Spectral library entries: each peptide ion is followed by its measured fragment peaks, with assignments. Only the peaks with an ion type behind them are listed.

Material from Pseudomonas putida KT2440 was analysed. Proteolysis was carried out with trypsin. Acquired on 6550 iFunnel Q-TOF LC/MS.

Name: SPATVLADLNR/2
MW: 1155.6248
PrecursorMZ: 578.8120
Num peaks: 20
70.064 499 imm(P)
72.080 464 imm(V)
86.095 887 imm(L/I)
157.097 713 a2
169.096 322 int(PA)
238.119 224 b3-H2O
256.129 479 b3
339.169 282 b4-H2O
357.176 641 b4
402.243 218 y3
438.231 551 b5-H2O
517.273 397 y4
569.330 316 b6
569.810 379 precursor-H2O(2+)
570.315 567 precursor-NH3(2+)
588.314 633 y5
701.397 999 y6
800.461 825 y7
901.519 279 y8
972.565 515 y9
Estimated confidence: secure

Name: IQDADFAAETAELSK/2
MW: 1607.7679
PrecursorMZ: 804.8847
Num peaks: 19
84.081 153 imm(K-NH3)
86.096 999 imm(L/I)
101.071 543 imm(Q)
147.112 223 y1
201.123 156 int(LS)
225.123 228 b2-NH3
242.151 851 b2
347.230 138 y3
357.175 931 b3
543.241 157 b5
547.312 155 y5
748.345 137 y14(2+)
796.381 171 precursor-NH3(2+)
848.439 186 y8
919.475 249 y9
1044.466 397 b10-H2O
1066.545 161 y10
1181.564 183 y11
1367.631 430 y13
Estimated confidence: secure

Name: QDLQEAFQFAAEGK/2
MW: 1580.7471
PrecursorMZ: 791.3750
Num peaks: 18
86.096 999 imm(L/I)
101.069 527 a1
120.078 639 imm(F)
204.133 650 y2
244.091 585 b2
258.106 523 int(AEG)
333.173 389 y3
340.150 610 b3-NH3
357.180 746 b3
468.214 378 b4-NH3
597.252 615 b5-NH3
668.289 447 b6-NH3
750.375 612 y7
782.377 372 precursor-H2O(2+)
968.491 686 y9
1079.515 661 y10-H2O
1080.504 475 y10-NH3
1097.527 607 y10
Estimated confidence: secure

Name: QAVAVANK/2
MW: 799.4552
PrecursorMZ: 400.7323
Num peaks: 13
72.081 839 imm(V)
84.045 369 imm(Q-NH3)
129.102 212 y1-H2O
147.112 159 y1
200.103 192 b2
282.144 171 b3-NH3
332.195 552 y3
353.181 579 b4-NH3
391.728 999 precursor-H2O(2+)
414.235 256 y4-NH3
431.263 255 y4
502.295 281 y5
601.368 283 y6
Estimated confidence: secure

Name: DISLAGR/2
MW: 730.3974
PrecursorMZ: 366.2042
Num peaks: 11
86.096 201 imm(L/I)
88.039 66 a1
175.118 50 y1
201.123 999 a2
229.116 341 b2
232.140 87 y2
303.176 114 y3
316.147 71 b3
411.217 37 b4-H2O
416.260 153 y4
503.292 773 y5
Estimated confidence: secure